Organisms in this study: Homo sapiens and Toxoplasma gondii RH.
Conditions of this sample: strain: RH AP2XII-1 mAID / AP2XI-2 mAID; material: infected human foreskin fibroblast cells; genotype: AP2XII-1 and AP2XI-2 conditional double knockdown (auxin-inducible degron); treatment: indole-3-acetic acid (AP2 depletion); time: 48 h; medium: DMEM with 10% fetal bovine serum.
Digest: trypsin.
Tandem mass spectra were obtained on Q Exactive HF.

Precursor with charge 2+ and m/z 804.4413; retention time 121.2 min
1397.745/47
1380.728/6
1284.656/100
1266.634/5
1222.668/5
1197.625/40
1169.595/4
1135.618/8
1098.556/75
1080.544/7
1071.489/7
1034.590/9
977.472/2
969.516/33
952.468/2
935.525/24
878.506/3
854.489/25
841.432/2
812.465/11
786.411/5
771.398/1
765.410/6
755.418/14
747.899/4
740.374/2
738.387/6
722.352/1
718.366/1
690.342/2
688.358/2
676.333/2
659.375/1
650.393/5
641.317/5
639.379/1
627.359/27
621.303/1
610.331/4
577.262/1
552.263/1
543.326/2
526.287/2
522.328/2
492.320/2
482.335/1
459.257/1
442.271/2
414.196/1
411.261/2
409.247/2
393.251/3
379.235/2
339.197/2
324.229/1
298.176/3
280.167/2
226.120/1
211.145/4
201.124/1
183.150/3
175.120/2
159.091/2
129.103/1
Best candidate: LPLSVEDVQPQLNR
Confidence in the match: very high, 99%
PTMs: none
Formula: C70H118N20O23
Precursor mass error: +0.1 ppm
Share of listed intensity explained: 76%
Bonds covered: 10 of 13
Order not shown by the fragments: P10-N13
What each peak is: 175.120: y1; 183.150: a2; 201.124: int. LS; 211.145: b2; 226.120: int. QP; 280.167: int. PLS-H2O; 298.176: int. PLS; 324.229: b3; 393.251: b4-H2O; 411.261: b4; 492.320: b5-H2O; 526.287: int. PLSVE; 610.331: y5-NH3; 627.359: y5; 639.379: b6; 641.317: int. PLSVED; 738.387: y6-NH3; 747.899: y13 2+; 755.418: y6; 854.489: y7; 969.516: y8; 1080.544: y9-H2O; 1098.556: y9; 1197.625: y10; 1284.656: y11; 1380.728: y12-NH3; 1397.745: y12